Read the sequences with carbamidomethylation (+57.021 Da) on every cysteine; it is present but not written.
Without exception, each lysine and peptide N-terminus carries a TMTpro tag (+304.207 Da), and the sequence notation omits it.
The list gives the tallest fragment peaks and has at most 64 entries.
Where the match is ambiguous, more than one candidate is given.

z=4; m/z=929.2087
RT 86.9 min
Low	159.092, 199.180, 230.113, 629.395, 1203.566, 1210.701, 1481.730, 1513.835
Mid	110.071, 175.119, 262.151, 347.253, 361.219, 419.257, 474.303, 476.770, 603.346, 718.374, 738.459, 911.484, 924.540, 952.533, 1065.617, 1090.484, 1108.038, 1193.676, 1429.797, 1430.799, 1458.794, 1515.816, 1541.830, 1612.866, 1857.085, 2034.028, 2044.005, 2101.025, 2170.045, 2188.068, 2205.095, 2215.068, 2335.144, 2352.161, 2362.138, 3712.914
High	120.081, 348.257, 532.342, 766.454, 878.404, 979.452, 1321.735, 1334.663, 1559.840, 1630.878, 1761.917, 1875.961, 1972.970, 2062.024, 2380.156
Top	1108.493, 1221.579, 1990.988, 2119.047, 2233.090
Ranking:
1) NLPHWIQQHTAMNDAGNFLIETCDEIVSR, confident
Mods: only the fixed ones; Precursor error: +0.2 ppm; Intensity explained: 90%; Bonds covered: 28 of 28; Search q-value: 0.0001
Explained peaks:
* 110.071 = imm. H
* 120.081 = imm. F
* 159.092 = imm. W
* 175.119 = y1
* 262.151 = y2
* 361.219 = y3
* 419.257 = b1
* 474.303 = y4
* 476.770 = b5^2+
* 532.342 = b2
* 603.346 = y5
* 629.395 = b3
* 718.374 = y6
* 738.459 = a4
* 766.454 = b4
* 878.404 = y7
* 924.540 = a5
* 952.533 = b5
* 979.452 = y8
* 1065.617 = b6
* 1090.484 = y9-H2O
* 1108.038 = b17-H2O^2+
* 1108.493 = y9
* 1193.676 = b7
* 1203.566 = y10-H2O
* 1221.579 = y10
* 1321.735 = b8
* 1334.663 = y11
* 1430.799 = a9
* 1458.794 = b9
* 1481.730 = y12
* 1541.830 = b10-H2O
* 1559.840 = b10
* 1612.866 = b11-H2O
* 1630.878 = b11
* 1761.917 = b12
* 1875.961 = b13
* 1972.970 = b14-H2O
* 1990.988 = b14
* 2034.028 = a15
* 2044.005 = b15-H2O
* 2062.024 = b15
* 2101.025 = b16-H2O
* 2119.047 = b16
* 2205.095 = a17
* 2215.068 = b17-H2O
* 2233.090 = b17
* 2352.161 = a18
* 2362.138 = b18-H2O
* 2380.156 = b18

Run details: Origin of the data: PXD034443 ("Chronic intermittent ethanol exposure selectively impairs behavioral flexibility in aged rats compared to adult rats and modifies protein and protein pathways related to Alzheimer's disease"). Species sampled: Rattus norvegicus. Proteins were digested with trypsin. The instrument used was Q Exactive HF.